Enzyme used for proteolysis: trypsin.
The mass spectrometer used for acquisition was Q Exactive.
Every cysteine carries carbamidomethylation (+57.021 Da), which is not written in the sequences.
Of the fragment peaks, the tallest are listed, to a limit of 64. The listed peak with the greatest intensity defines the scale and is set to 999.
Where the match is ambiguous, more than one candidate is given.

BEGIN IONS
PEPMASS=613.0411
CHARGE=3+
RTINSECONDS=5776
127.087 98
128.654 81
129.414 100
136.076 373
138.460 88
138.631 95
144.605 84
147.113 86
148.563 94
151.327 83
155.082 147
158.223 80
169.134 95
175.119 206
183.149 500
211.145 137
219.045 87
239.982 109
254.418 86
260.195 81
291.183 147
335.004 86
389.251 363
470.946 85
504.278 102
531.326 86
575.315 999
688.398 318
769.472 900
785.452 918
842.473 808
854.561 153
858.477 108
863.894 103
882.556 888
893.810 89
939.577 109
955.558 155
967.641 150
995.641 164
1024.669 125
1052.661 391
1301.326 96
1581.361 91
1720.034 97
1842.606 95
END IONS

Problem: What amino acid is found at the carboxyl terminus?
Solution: Arginine (R)

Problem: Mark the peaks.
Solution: 175.12 = y1, 389.25 = y3, 504.28 = y4, 575.32 = y5, 688.40 = y6, 785.45 = y7, 842.47 = y8, 955.56 = y9, 769.47 = b7, 882.56 = b8, 995.64 = b9, 1052.66 = b10, 854.56 = a8, 967.64 = a9, 1024.67 = a10, 127.09 = int GP-CO, 155.08 = int GP, 183.15 = int PI-CO, 211.15 = int PI

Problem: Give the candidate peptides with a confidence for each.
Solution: GFIRPVVLLGPIADITR (prob. 0.99)

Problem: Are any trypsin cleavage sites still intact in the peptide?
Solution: No missed sites.

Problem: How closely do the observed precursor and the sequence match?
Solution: Using the theoretical m/z of 613.0401, one obtains an error of +1.6 ppm.